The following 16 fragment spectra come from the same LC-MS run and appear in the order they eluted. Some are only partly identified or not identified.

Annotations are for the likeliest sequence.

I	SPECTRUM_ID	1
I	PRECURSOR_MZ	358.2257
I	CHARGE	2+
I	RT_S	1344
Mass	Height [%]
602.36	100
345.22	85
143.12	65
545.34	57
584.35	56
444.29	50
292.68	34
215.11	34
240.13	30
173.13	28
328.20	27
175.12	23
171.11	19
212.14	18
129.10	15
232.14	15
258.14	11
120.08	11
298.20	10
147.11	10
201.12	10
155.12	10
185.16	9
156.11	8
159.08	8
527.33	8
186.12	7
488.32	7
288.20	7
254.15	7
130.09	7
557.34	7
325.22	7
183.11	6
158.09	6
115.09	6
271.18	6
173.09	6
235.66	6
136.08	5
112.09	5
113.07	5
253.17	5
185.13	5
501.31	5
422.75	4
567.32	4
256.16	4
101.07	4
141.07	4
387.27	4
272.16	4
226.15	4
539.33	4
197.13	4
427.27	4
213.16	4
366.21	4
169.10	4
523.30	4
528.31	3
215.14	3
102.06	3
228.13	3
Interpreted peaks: [(345.22, "y3"), (143.12, "a2"), (545.34, "y5"), (444.29, "y4"), (215.11, "y2-NH3"), (173.13, "int. TV-CO"), (328.20, "y3-NH3"), (175.12, "y1"), (171.11, "b2"), (232.14, "y2"), (201.12, "int. TV"), (185.16, "int. VL-CO"), (527.33, "y5-H2O"), (254.15, "b3-H2O"), (183.11, "int. TV-H2O"), (158.09, "y1-NH3"), (173.09, "int. AT"), (112.09, "R-NH3 immonium"), (272.16, "b3"), (427.27, "y4-NH3"), (213.16, "int. VL"), (528.31, "y5-NH3")]
Candidate peptides:
* VATVLGR, high

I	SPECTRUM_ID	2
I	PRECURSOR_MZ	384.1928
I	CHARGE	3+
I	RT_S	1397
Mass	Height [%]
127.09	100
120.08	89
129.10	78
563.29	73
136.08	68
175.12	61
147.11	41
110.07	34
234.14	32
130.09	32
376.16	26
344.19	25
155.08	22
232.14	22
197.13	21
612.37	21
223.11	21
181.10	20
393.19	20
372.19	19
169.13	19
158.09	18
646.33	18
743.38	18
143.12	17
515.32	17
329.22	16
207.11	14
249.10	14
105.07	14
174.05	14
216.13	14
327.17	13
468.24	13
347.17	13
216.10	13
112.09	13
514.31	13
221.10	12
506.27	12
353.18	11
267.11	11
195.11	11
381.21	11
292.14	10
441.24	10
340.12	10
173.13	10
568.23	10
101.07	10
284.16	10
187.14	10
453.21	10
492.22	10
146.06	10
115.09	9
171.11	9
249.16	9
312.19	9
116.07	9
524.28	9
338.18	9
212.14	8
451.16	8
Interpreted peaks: [(563.29, "y4"), (175.12, "y1"), (376.16, "y2-NH3"), (344.19, "b3"), (393.19, "y2"), (158.09, "y1-NH3"), (646.33, "y5-CH4SO"), (743.38, "y6-CH4SO"), (216.13, "b2"), (327.17, "b3-NH3"), (112.09, "R-NH3 immonium"), (506.27, "y3"), (441.24, "b4"), (101.07, "Q immonium"), (524.28, "b5-CH4SO")]
Candidate peptides:
* KSQPM(ox)GLW(diox)R, high

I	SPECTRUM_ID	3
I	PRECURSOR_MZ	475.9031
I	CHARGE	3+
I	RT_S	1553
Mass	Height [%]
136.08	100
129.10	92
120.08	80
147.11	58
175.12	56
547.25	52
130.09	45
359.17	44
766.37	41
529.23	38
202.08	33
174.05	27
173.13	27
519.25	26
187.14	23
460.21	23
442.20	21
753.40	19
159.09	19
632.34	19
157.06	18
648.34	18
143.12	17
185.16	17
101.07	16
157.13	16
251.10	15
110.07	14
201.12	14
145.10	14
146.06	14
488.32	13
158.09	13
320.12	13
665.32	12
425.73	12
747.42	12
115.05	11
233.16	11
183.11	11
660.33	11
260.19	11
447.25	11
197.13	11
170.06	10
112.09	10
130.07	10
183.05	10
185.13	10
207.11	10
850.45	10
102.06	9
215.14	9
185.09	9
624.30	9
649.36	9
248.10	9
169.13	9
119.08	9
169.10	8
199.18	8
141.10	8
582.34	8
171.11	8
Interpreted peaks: [(129.10, "y1-H2O"), (147.11, "y1"), (547.25, "b5"), (130.09, "y1-NH3"), (359.17, "b3"), (766.37, "y6"), (529.23, "b5-H2O"), (519.25, "a5"), (460.21, "b4"), (442.20, "b4-H2O"), (159.09, "W immonium"), (632.34, "a6"), (665.32, "y5"), (660.33, "b6"), (447.25, "y4"), (112.09, "R-NH3 immonium")]
Candidate peptides:
* RSDTSLTW(diox)NSVK, high

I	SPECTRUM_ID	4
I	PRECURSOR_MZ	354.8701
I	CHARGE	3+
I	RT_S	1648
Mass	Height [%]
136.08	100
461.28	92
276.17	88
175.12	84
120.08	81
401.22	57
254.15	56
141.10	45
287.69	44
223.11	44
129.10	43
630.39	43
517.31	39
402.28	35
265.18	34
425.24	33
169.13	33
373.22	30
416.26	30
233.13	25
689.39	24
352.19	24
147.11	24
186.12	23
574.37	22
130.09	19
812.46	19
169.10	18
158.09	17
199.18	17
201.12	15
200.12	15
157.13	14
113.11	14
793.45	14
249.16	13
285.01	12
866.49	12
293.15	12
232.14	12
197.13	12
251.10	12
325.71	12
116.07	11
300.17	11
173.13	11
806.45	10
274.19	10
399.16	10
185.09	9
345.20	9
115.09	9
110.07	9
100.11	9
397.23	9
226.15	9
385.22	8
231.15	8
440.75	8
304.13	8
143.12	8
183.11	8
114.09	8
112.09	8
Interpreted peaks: [(461.28, "y3"), (276.17, "y2"), (175.12, "y1"), (287.69, "y4++"), (425.24, "b4-CH4SO"), (233.13, "a2"), (689.39, "y5"), (574.37, "y4"), (158.09, "y1-NH3"), (197.13, "b2-CH4SO"), (345.20, "y5++"), (385.22, "b6-H2O++"), (231.15, "y3++"), (112.09, "R-NH3 immonium")]
Candidate peptides:
* M(ox)LLDIK(cam)TR, high

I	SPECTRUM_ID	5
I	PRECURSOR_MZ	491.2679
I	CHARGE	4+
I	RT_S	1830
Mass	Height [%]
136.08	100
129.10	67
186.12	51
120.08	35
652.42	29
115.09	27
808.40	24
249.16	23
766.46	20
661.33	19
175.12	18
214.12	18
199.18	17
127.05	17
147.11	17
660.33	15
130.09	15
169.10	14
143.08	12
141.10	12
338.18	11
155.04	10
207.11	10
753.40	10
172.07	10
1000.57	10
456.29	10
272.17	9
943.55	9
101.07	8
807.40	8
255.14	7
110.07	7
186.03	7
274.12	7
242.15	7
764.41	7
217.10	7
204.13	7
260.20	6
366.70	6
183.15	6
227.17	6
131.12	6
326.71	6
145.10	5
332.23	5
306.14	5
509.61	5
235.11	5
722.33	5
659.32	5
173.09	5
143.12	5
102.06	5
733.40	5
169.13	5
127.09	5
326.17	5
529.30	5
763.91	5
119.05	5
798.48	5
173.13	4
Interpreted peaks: [(136.08, "Y immonium"), (129.10, "y1-H2O"), (115.09, "a2"), (147.11, "y1"), (130.09, "y1-NH3"), (143.08, "b2"), (1000.57, "y8"), (101.07, "Q immonium"), (764.41, "y13-NH3++ 13C"), (332.23, "y2"), (306.14, "b3"), (102.06, "E immonium"), (326.17, "int. PLD"), (529.30, "int. ETLK(cam)"), (763.91, "y13-NH3++")]
Candidate peptides:
* AAYLQETGKPLDETLK(cam)K, very low
* AAYLQE(cam)TGKPLDETLKK, very low
* AAYLQETGK(cam)PLDETLKK, very low

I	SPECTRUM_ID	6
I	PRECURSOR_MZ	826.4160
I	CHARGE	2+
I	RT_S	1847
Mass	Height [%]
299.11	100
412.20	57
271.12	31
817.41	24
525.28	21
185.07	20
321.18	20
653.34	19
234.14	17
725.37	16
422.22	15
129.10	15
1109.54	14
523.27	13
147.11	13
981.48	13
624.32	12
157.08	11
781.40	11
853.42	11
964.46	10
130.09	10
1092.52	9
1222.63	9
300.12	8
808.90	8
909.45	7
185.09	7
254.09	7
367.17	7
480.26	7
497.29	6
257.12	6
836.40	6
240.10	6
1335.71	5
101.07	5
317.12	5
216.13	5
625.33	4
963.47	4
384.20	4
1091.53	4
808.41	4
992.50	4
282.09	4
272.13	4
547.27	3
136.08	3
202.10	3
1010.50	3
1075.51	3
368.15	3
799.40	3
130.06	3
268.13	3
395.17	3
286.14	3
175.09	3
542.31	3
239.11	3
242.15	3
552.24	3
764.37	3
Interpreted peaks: [(299.11, "b2-H2O"), (412.20, "b3-H2O"), (817.41, "parent-H2O++"), (525.28, "b4-H2O"), (321.18, "y3"), (653.34, "b5-H2O"), (234.14, "y2"), (725.37, "y7"), (422.22, "y4"), (129.10, "y1-H2O"), (1109.54, "y10"), (523.27, "y5"), (147.11, "y1"), (981.48, "y9"), (624.32, "y6"), (781.40, "b6-H2O"), (853.42, "y8"), (964.46, "y9-NH3"), (130.09, "y1-NH3"), (1092.52, "y10-NH3"), (1222.63, "y11"), (909.45, "b7-H2O"), (257.12, "int. QQ"), (836.40, "y8-NH3"), (1335.71, "y12"), (101.07, "Q immonium"), (317.12, "b2"), (216.13, "y2-H2O"), (963.47, "y9-H2O"), (1091.53, "y10-H2O"), (1010.50, "b8-H2O"), (799.40, "b6"), (175.09, "a1"), (242.15, "int. LQ")]
Candidate peptides:
* W(ox)NLLQQQTTTTSSK, moderate

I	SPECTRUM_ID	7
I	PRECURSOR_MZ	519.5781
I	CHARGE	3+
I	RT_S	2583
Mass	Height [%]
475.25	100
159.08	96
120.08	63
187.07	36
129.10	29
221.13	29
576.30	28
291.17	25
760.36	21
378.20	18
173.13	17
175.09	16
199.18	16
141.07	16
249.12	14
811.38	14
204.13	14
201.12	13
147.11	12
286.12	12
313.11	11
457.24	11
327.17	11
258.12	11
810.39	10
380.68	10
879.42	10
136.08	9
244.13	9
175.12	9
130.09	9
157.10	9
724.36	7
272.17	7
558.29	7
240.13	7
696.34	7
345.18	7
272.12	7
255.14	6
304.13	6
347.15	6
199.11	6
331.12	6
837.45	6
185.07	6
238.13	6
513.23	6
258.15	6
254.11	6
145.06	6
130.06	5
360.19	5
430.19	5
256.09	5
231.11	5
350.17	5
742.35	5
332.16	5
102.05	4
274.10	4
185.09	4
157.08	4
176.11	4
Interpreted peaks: [(475.25, "y5"), (159.08, "a2"), (120.08, "F immonium"), (187.07, "b2"), (129.10, "y1-H2O"), (221.13, "int. TF-CO"), (576.30, "y6"), (291.17, "y3"), (760.36, "y7-H2O"), (378.20, "y4"), (173.13, "int. VT-CO"), (249.12, "int. TF"), (204.13, "y2"), (201.12, "int. VT"), (147.11, "y1"), (286.12, "int. TW(ox)-H2O"), (313.11, "b4-H2O"), (457.24, "y5-H2O"), (380.68, "y7-H2O++"), (879.42, "y8"), (244.13, "int. SGV"), (130.09, "y1-NH3"), (157.10, "int. GV"), (558.29, "y6-H2O"), (240.13, "int. GVT-H2O"), (345.18, "int. SGVT"), (272.12, "int. PSS"), (304.13, "int. TW(ox)"), (199.11, "int. TP"), (331.12, "b4"), (238.13, "y5++"), (513.23, "b6-H2O"), (258.15, "int. GVT"), (254.11, "int. PSS-H2O"), (145.06, "int. SG"), (360.19, "y4-H2O"), (430.19, "b5"), (256.09, "b3-H2O"), (231.11, "int. TF-H2O"), (350.17, "int. TFT"), (332.16, "int. TFT-H2O"), (274.10, "b3"), (185.09, "int. PS")]
Candidate peptides:
* DASGVTFTW(ox)TPSSGK, moderate

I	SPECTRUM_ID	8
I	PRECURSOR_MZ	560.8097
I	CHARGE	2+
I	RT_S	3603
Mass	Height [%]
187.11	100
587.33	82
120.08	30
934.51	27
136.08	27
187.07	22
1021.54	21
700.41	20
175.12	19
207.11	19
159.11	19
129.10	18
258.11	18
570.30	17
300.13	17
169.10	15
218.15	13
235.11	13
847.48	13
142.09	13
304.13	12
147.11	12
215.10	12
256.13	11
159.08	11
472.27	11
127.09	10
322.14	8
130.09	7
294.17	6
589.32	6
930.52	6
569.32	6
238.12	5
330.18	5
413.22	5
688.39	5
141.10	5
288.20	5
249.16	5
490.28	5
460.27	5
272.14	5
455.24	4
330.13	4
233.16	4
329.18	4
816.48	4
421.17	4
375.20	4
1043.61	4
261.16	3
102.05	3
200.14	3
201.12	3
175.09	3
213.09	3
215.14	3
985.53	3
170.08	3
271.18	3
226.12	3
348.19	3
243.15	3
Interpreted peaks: [(187.11, "b2"), (587.33, "y4"), (120.08, "F immonium"), (934.51, "y7"), (1021.54, "y8"), (700.41, "y5"), (175.12, "y1"), (207.11, "int. SF-CO"), (159.11, "a2"), (570.30, "y4-NH3"), (300.13, "int. PW(ox)"), (169.10, "b2-H2O"), (235.11, "int. SF"), (847.48, "y6"), (304.13, "int. SSF-H2O"), (256.13, "b3-H2O"), (472.27, "y3-H2O"), (322.14, "int. SSF"), (294.17, "y4++"), (569.32, "y4-H2O"), (330.18, "int. SFL-H2O"), (413.22, "int. LPW(ox)"), (288.20, "y2"), (490.28, "y3"), (272.14, "int. PW(ox)-CO"), (233.16, "int. FL-CO"), (261.16, "int. FL"), (271.18, "y2-NH3"), (348.19, "int. SFL")]
Candidate peptides:
* VSSFLPW(ox)IR, moderate

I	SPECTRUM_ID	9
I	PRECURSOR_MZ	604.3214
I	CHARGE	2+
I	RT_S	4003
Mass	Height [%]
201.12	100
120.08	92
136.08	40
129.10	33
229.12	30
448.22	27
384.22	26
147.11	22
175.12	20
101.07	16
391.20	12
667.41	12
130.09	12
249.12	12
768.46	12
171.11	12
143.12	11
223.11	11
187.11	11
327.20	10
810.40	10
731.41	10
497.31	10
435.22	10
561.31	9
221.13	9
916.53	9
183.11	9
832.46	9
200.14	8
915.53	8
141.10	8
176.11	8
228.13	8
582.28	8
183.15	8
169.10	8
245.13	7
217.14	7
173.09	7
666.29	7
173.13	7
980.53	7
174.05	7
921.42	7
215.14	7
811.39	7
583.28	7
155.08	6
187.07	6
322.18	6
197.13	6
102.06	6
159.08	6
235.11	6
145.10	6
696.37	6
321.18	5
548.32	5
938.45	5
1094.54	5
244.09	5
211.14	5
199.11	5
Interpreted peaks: [(201.12, "a2"), (120.08, "F immonium"), (129.10, "y1-H2O"), (229.12, "b2"), (448.22, "y4"), (384.22, "y4-CH4SO"), (147.11, "y1"), (391.20, "y3"), (667.41, "y7-CH4SO"), (130.09, "y1-NH3"), (768.46, "y8-CH4SO"), (327.20, "y3-CH4SO"), (731.41, "y7"), (497.31, "y5-CH4SO"), (561.31, "y5"), (916.53, "y9-CH4SO 13C"), (832.46, "y8"), (915.53, "y9-CH4SO")]
Candidate peptides:
* DIFTGLIGPM(ox)K, moderate
* DIFTGLIGP(ox)MK, very low

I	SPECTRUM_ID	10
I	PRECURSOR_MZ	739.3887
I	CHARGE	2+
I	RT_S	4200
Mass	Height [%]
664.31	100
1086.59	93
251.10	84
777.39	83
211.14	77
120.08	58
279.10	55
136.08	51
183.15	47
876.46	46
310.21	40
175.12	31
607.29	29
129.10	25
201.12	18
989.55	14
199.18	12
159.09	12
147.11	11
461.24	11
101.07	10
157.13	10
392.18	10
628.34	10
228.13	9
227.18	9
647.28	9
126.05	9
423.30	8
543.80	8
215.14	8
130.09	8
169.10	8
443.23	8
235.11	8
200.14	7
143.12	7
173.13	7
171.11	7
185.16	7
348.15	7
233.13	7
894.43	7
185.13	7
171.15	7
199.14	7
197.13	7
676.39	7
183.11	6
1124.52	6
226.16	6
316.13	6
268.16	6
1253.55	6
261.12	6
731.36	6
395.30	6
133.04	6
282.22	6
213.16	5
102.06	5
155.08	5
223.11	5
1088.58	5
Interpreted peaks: [(664.31, "y6"), (1086.59, "y10"), (251.10, "a2"), (777.39, "y7"), (211.14, "int. LP"), (279.10, "b2"), (136.08, "Y immonium"), (183.15, "int. LP-CO"), (876.46, "y8"), (310.21, "int. PLV"), (175.12, "y1"), (607.29, "y5"), (989.55, "y9"), (392.18, "b3"), (647.28, "y6-NH3"), (423.30, "int. LPLV"), (543.80, "y10++"), (143.12, "int. LG-CO"), (171.11, "int. LG"), (185.16, "int. LV-CO"), (213.16, "int. LV")]
Candidate peptides:
* DYLPLVLGP(ox)TAM(ox)R, moderate

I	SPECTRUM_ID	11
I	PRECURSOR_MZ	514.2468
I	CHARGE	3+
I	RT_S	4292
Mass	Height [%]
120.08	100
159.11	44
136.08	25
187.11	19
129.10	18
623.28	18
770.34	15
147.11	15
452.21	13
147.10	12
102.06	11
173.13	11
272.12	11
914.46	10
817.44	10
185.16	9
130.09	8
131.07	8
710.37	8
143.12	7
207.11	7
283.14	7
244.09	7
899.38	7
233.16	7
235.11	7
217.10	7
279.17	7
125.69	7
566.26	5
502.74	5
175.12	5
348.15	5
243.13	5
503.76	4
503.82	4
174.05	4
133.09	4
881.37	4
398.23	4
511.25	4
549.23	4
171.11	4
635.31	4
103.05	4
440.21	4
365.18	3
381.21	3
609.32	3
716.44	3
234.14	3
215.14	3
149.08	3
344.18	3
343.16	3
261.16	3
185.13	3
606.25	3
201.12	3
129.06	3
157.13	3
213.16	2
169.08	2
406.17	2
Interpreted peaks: [(120.08, "F immonium"), (159.11, "a2"), (187.11, "b2"), (129.10, "y1-H2O"), (623.28, "y5"), (770.34, "y6"), (147.11, "y1"), (452.21, "y3"), (102.06, "E immonium"), (272.12, "int. VGD"), (130.09, "y1-NH3"), (244.09, "int. GDA"), (899.38, "y7"), (566.26, "y4"), (348.15, "y2-NH3"), (243.13, "int. LE"), (881.37, "y7-H2O"), (511.25, "b6-H2O"), (549.23, "y4-NH3"), (440.21, "b5-H2O"), (365.18, "y2"), (215.14, "int. LE-CO"), (343.16, "int. VGDA"), (185.13, "int. AL"), (606.25, "y5-NH3"), (157.13, "int. AL-CO"), (406.17, "int. FGNS")]
Candidate peptides:
* SVVGDALEFGNSW(diox)K, high

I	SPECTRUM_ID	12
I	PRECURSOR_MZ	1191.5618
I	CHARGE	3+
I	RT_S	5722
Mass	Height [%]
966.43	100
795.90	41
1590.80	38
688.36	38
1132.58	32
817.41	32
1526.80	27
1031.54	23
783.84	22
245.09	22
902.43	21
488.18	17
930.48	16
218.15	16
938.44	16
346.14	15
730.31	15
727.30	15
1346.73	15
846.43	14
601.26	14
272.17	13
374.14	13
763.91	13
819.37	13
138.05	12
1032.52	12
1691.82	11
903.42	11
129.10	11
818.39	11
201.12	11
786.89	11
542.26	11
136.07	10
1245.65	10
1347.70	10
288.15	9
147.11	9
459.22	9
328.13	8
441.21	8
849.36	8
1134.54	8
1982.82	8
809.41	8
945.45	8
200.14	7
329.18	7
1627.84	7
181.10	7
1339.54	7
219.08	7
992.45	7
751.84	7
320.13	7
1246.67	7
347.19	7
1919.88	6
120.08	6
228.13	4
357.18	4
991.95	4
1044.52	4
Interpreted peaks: [(795.90, "y15++"), (1590.80, "y15"), (688.36, "y7"), (1132.58, "y11"), (817.41, "y8"), (1526.80, "y15-CH4SO"), (1031.54, "y10"), (783.84, "b13++"), (245.09, "int. PM(ox)"), (930.48, "y9"), (218.15, "y2"), (346.14, "int. TPM(ox)"), (727.30, "b12++"), (1346.73, "y13"), (846.43, "y16++"), (763.91, "y15-CH4SO++"), (1691.82, "y16"), (129.10, "y1-H2O"), (201.12, "y2-NH3"), (786.89, "y15-H2O++"), (1245.65, "y12"), (288.15, "int. SVT"), (147.11, "y1"), (459.22, "int. PM(ox)TL"), (328.13, "int. TPM(ox)-H2O"), (200.14, "y2-H2O"), (329.18, "y3-H2O"), (1339.54, "b11"), (992.45, "b17++ 13C"), (347.19, "y3"), (120.08, "F immonium"), (228.13, "int. NL"), (357.18, "int. NLE"), (991.95, "b17++")]
Candidate peptides:
* AMTVDREFPEM(diox)NLESVTPM(ox)TLTTLEGGNLEAK, very low
* AM(diox)TVDREFPEMNLESVTPM(ox)TLTTLEGGNLEAK, very low

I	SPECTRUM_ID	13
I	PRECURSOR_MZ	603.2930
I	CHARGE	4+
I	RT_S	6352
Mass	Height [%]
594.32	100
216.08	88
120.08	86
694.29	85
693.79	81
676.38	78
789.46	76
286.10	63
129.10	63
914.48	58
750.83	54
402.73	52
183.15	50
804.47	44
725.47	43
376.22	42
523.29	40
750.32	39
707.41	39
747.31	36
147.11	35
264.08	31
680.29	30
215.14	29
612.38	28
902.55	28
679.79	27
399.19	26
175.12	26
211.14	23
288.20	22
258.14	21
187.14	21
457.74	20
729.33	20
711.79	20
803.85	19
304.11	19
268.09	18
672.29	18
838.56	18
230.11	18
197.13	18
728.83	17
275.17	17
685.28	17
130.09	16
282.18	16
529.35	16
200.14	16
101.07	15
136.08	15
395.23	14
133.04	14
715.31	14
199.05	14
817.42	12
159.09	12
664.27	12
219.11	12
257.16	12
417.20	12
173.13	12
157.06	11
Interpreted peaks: [(594.32, "y5"), (120.08, "F immonium"), (129.10, "y1-H2O"), (402.73, "y7++"), (804.47, "y7"), (376.22, "y3"), (523.29, "y4"), (707.41, "y6"), (747.31, "b13++"), (147.11, "y1"), (258.14, "y2-NH3"), (711.79, "b12++"), (803.85, "b14++"), (275.17, "y2"), (130.09, "y1-NH3"), (282.18, "int. ALP"), (101.07, "Q immonium"), (133.04, "C(cam) immonium"), (257.16, "y2-H2O")]
Candidate peptides:
* KGDTFSC(cam)M(ox)VGH(cam)EALPLAFTQK, very low
* (cam)-KGDTFSC(cam)M(ox)VGHEALPLAFTQK, very low
* KGD(cam)TFSC(cam)M(ox)VGHEALPLAFTQK, very low
* KGDTFSC(cam)M(ox)VGHE(cam)ALPLAFTQK, very low

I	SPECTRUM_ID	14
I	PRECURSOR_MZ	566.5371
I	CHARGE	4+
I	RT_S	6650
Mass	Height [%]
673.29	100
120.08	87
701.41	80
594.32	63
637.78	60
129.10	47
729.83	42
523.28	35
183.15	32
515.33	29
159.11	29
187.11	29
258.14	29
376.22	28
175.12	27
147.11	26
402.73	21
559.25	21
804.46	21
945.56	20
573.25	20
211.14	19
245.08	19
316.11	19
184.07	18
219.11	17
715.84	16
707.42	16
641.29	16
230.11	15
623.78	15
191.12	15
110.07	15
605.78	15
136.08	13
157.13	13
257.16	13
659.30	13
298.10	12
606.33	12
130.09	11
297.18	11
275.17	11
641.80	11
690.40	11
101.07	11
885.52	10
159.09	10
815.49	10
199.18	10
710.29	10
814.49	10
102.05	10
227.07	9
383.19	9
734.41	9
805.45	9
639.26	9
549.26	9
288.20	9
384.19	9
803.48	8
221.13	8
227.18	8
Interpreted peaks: [(129.10, "y1-H2O"), (258.14, "y2-NH3"), (376.22, "y3"), (147.11, "y1"), (245.08, "b2"), (257.16, "y2-H2O"), (130.09, "y1-NH3"), (275.17, "y2"), (101.07, "Q immonium"), (102.05, "a1"), (227.07, "b2-H2O")]
Candidate peptides:
* EDVLNNKLSDALAM(ox)VEETQK, very low

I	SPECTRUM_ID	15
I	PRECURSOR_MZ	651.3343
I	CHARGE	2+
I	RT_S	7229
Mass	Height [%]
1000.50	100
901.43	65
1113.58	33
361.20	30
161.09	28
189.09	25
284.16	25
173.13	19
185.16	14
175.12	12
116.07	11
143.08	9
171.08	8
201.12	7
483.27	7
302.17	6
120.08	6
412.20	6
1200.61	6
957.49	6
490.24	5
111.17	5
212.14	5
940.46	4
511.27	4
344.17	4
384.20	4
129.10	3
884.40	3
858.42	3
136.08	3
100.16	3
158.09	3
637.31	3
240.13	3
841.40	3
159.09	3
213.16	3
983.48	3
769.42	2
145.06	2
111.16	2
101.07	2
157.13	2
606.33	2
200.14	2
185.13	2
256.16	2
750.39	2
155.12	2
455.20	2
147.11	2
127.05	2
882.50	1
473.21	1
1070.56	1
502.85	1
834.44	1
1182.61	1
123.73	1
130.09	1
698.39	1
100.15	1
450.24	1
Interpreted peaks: [(1000.50, "y7"), (901.43, "y6"), (284.16, "b3-H2O"), (173.13, "a2"), (175.12, "y1"), (201.12, "b2"), (302.17, "b3"), (1200.61, "y9"), (884.40, "y6-NH3"), (136.08, "Y immonium"), (158.09, "y1-NH3"), (983.48, "y7-NH3"), (1182.61, "y9-H2O")]
Candidate peptides:
* TVTVPM(ox)YRYR, low

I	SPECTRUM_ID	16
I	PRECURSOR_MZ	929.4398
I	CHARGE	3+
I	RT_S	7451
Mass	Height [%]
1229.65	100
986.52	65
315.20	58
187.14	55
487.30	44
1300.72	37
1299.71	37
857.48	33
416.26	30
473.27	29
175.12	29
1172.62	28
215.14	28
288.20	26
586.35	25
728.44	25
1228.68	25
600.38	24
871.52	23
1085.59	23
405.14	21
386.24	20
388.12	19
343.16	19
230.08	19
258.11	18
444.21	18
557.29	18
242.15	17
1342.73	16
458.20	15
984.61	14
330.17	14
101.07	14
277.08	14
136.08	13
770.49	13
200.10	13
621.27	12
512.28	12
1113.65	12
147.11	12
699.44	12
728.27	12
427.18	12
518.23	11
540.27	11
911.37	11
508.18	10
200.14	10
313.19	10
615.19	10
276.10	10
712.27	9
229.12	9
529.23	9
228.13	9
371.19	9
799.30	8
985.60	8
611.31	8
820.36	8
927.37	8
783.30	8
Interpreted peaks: [(1229.65, "y11"), (986.52, "y8"), (487.30, "y4"), (857.48, "y7"), (416.26, "y3"), (175.12, "y1"), (1172.62, "y10"), (288.20, "y2"), (728.44, "y6"), (600.38, "y5"), (1085.59, "y9"), (405.14, "int. QEM(ox)"), (1342.73, "y12"), (101.07, "Q immonium"), (136.08, "Y immonium"), (728.27, "b5"), (518.23, "int. IQEM(ox)"), (313.19, "int. QLA"), (615.19, "b4"), (371.19, "int. IQE"), (799.30, "b6"), (927.37, "b7")]
Candidate peptides:
* YC(cam)M(diox)QLAQIQEM(ox)IGSVEEQLAQLR, high

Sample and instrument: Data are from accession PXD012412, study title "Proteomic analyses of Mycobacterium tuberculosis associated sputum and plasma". Organisms in this study: Mycobacterium tuberculosis and Homo sapiens. Experimental condition: extract: FASP tryptic digest. The digestion used trypsin. The spectra come from Q Exactive, and fragmentation was by HCD.